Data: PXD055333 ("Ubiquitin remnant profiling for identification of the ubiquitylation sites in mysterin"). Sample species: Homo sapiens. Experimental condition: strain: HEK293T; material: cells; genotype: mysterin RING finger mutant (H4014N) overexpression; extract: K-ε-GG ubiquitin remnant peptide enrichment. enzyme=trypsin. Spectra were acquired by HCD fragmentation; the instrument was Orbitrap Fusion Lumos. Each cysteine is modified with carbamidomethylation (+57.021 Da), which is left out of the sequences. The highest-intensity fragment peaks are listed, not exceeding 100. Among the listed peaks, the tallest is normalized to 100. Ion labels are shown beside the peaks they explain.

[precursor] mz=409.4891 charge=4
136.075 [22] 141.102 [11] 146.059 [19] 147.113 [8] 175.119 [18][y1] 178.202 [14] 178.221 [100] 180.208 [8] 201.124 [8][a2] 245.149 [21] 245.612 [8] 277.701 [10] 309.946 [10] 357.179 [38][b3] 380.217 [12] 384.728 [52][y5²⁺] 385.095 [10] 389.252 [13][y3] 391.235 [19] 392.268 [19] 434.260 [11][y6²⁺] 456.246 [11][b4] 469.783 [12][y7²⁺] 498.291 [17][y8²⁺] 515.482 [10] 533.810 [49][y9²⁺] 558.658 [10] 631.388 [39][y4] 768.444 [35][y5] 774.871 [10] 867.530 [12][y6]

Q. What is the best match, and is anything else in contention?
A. LDQVIAGAVHK[+114.0429]TIR (confident)

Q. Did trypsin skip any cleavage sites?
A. There are none.

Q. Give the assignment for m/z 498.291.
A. What appears at m/z 498.291 is y8²⁺, namely the last 8 residues (GAVHKTIR), charge 2+.

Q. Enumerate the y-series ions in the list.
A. y1, y3, y4, y5, y6, y7, y8 and y9.

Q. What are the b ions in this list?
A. b3 and b4.